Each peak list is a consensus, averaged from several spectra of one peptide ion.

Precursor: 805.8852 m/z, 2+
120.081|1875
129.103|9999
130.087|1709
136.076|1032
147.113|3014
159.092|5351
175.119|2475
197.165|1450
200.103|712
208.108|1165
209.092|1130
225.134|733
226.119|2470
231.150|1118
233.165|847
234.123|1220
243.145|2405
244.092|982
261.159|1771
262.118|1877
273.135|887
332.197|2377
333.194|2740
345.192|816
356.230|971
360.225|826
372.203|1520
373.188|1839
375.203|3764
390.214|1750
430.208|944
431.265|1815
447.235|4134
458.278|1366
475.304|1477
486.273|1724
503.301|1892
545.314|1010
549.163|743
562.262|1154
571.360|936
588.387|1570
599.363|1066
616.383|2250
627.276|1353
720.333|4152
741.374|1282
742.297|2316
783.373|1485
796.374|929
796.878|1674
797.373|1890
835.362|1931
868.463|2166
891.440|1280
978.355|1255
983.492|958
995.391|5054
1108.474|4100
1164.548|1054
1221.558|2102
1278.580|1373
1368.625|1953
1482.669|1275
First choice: KNFLIC[+57.0215]DGTDNWK
Conf.: 99%
Runners-up: -
Mods: carbamidomethylation on C6
Assigned peaks:
120.081|1875 <imm F>
129.103|9999 <y1-H2O>
130.087|1709 <y1-NH3>
136.076|1032 <unknown>
147.113|3014 <y1>
159.092|5351 <imm W>
175.119|2475 <unknown>
197.165|1450 <unknown>
200.103|712 <unknown>
208.108|1165 <unknown>
209.092|1130 <unknown>
225.134|733 <b2-H2O>
226.119|2470 <b2-NH3>
231.150|1118 <unknown>
233.165|847 <internal-FL-CO>
234.123|1220 <internal-NF-CO>
243.145|2405 <b2>
244.092|982 <unknown>
261.159|1771 <internal-FL>
262.118|1877 <internal-NF>
273.135|887 <unknown>
332.197|2377 <unknown>
333.194|2740 <y2>
345.192|816 <unknown>
356.230|971 <unknown>
360.225|826 <unknown>
372.203|1520 <b3-H2O>
373.188|1839 <b3-NH3>
375.203|3764 <internal-NFL>
390.214|1750 <b3>
430.208|944 <y3-NH3>
431.265|1815 <unknown>
447.235|4134 <y3>
458.278|1366 <unknown>
475.304|1477 <a4>
486.273|1724 <b4-NH3>
503.301|1892 <b4>
545.314|1010 <unknown>
549.163|743 <unknown>
562.262|1154 <y4>
571.360|936 <unknown>
588.387|1570 <a5>
599.363|1066 <unknown>
616.383|2250 <b5>
627.276|1353 <unknown>
720.333|4152 <y6>
741.374|1282 <unknown>
742.297|2316 <unknown>
783.373|1485 <unknown>
796.374|929 <unknown>
796.878|1674 <precursor-H2O++>
797.373|1890 <precursor-NH3++>
835.362|1931 <y7>
868.463|2166 <unknown>
891.440|1280 <b7>
978.355|1255 <y8-NH3>
983.492|958 <unknown>
995.391|5054 <y8>
1108.474|4100 <y9>
1164.548|1054 <b10>
1221.558|2102 <y10>
1278.580|1373 <b11>
1368.625|1953 <y11>
1482.669|1275 <y12>

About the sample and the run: The sample was prepared from Escherichia coli. Ion dissociation was performed by HCD.